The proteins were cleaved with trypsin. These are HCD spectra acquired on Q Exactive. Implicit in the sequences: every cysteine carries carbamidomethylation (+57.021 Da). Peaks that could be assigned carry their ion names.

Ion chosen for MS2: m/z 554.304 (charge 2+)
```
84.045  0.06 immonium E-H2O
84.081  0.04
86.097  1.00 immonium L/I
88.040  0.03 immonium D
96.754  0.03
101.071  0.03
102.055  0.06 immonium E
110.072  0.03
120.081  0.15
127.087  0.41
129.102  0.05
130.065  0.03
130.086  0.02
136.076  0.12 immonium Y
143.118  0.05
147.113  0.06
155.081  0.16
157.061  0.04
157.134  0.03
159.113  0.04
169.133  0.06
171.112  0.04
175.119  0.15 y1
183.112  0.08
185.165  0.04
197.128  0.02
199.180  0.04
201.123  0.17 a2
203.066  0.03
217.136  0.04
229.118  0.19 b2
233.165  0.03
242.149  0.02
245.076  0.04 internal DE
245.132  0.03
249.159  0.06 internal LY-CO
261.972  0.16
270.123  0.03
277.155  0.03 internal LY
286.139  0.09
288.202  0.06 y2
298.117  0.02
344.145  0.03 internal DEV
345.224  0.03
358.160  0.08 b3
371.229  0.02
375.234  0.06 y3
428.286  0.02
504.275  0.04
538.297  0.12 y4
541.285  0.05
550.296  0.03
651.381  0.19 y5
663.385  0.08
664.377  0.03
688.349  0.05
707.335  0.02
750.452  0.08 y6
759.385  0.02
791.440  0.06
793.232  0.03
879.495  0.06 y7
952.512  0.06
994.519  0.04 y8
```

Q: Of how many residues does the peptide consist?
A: A total of 9 residues.

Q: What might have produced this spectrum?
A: LDEVLYSLR
Est. probability: 99%
Looks chimeric with: LGDIYINDAFGTAHR (3+), giving b2 171.112, b3 286.139, y5 541.285, y6 688.349, y7 759.385